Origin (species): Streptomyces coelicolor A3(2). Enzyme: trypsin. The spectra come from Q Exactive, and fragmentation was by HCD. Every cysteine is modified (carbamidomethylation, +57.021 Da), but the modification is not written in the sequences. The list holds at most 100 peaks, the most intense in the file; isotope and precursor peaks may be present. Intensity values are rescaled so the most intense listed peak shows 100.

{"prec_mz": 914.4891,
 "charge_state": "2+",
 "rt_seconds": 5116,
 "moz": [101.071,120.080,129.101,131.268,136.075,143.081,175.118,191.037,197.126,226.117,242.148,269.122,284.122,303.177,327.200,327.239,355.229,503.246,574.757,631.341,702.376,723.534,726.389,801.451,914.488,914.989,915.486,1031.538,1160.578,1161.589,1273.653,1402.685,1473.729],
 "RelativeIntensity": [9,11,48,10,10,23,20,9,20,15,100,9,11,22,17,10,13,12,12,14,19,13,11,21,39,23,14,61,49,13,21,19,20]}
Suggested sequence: AAVLAEIETEVAKAEQR
Est. probability: 0.99
Mods: none
Theoretical neutral mass: 1826.9738 Da
Intensity explained: 71%
Bond coverage: 13 of 16
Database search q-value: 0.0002
From protein: RNA helicase (hrpA, Q9RKJ4)
Position in protein: 44-60
Organism: Streptomyces coelicolor
Observed mass: 1826.964 Da
Order not fixed by the main ion series: T9-E10, A14-E15
Explained peaks: [(175.12, "y1"), (303.18, "y2"), (503.25, "y4"), (631.34, "y5"), (702.38, "y6"), (801.45, "y7"), (1031.54, "y9"), (1160.58, "y10"), (1273.65, "y11"), (1402.69, "y12"), (1473.73, "y13"), (143.08, "b2"), (242.15, "b3"), (355.23, "b4"), (914.49, "precursor++"), (101.07, "imm. Q"), (914.99, "precursor++ isotope"), (915.49, "precursor++ 2nd isotope"), (1161.59, "y10 isotope")]